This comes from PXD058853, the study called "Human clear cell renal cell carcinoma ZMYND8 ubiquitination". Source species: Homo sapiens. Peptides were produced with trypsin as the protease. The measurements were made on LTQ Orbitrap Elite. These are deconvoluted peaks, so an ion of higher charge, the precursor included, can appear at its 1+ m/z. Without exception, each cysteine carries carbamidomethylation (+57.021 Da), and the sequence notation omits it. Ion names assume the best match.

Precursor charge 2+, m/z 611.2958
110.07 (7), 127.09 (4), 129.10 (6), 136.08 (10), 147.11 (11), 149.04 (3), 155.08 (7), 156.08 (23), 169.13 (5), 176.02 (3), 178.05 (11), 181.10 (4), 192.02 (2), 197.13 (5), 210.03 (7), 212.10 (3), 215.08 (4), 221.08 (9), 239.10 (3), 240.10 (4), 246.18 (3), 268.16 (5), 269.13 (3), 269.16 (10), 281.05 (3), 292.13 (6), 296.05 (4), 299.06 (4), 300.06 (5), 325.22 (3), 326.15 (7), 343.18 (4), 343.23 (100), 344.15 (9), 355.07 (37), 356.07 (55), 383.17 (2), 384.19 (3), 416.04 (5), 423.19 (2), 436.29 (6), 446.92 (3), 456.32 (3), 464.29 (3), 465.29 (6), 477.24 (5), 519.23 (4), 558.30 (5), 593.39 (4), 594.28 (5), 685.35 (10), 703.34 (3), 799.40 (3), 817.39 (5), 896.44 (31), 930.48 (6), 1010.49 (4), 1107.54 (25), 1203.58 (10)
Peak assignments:
| m/z | ion |
|---|---|
| 896.44 | y10 |
| 1107.54 | y13 |
| 685.35 | y7 |
| 326.15 | b5 |
| 477.24 | y11(2+) |
| 1010.49 | y12 |
| 519.23 | b8-H2O |
| 343.18 | y7(2+) |
| 269.13 | b4 |
| 212.10 | b3 |
Match: GGPGGPGGPGGPMGR[+14.0157] [35%]; else something else [65%]
Neutral mass: 1220.577 Da